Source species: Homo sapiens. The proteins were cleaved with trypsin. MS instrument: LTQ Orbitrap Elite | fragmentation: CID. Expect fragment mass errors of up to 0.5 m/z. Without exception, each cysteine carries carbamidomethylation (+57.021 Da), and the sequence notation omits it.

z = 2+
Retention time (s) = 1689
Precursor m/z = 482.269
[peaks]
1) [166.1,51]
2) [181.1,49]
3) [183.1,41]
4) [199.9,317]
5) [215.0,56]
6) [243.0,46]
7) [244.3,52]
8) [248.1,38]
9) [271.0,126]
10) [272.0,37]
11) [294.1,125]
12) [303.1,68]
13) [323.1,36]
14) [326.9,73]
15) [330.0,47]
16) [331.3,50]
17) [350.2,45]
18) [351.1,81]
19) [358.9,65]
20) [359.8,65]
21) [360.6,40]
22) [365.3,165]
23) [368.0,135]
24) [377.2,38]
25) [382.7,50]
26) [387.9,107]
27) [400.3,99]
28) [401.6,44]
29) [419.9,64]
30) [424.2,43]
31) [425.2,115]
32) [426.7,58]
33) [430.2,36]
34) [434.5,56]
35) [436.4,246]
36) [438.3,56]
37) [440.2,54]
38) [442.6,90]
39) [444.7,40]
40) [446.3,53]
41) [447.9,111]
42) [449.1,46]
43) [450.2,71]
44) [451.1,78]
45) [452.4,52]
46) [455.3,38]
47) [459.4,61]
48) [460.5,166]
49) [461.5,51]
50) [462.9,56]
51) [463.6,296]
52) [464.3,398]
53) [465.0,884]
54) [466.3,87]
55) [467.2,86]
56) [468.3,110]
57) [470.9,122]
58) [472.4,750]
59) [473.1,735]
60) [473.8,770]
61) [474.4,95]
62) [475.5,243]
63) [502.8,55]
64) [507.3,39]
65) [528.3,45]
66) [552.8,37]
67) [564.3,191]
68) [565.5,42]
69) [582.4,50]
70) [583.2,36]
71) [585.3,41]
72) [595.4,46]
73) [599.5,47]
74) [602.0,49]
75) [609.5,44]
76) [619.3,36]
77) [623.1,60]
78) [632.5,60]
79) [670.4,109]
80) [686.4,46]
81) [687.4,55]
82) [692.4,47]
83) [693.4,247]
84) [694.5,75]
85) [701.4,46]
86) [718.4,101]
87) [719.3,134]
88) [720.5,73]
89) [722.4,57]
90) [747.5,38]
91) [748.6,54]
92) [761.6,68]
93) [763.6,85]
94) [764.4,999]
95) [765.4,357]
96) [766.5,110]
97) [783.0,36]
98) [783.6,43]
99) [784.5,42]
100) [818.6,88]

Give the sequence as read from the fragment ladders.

For the precursor at m/z 482.269 in charge state 2+, the neutral mass is 962.523 Da.

The y ions, taken from the C-terminus, build up from water plus a proton (19.018):
y(n) 181.1: +162.1 = a gap (residues unknown)
y(n) 294.1: +113.0 = L/I
y(n) 365.3: +71.2 = A
y(n) 436.4: +71.1 = A
y(n) 564.3: +127.9 = K/Q
y(n) 693.4: +129.1 = E
y(n) 764.4: +71.0 = A
End of the y ladder to MH+: 199.1 = a gap that could be A + K/Q

From the N-terminus, the b series, with one proton (1.007) as its origin:
b2 199.9: +198.9 = a gap that could be A + K/Q
b3 271.0: +71.1 = A
b4 400.3: +129.3 = E
b5 528.3: +128.0 = K/Q
b7 670.4: +142.1 = perhaps A + A
Going from the last b ion to the whole peptide (MH+ minus water): 275.1 = a gap that could be C(+57.02) + D, or F + K/Q, or K/Q + M(+15.99)

Reading, N- to C-terminus: (198.9 Da)AE(K/Q)AAL(162.1 Da) (unresolved stretches are given as masses). I and L are not distinguished.

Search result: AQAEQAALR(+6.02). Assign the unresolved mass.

198.9: AQ, 199.096 by calculation
162.1: R(+6.02), 162.121 by calculation
Whole peptide: calculated 962.524 Da, measured 962.523.

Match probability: 99%
Explained peaks: 764.4: y7, 473.1: precursor-H2O(2+), 765.4: y7 M+1, 199.9: b2, 693.4: y6, 436.4: y4, 564.3: y5, 365.3: y3, 271.0: b3, 294.1: y2, 670.4: b7, 400.3: b4, 694.5: y6 M+1, 181.1: y1, 528.3: b5, 565.5: y5 M+1, 183.1: b2-NH3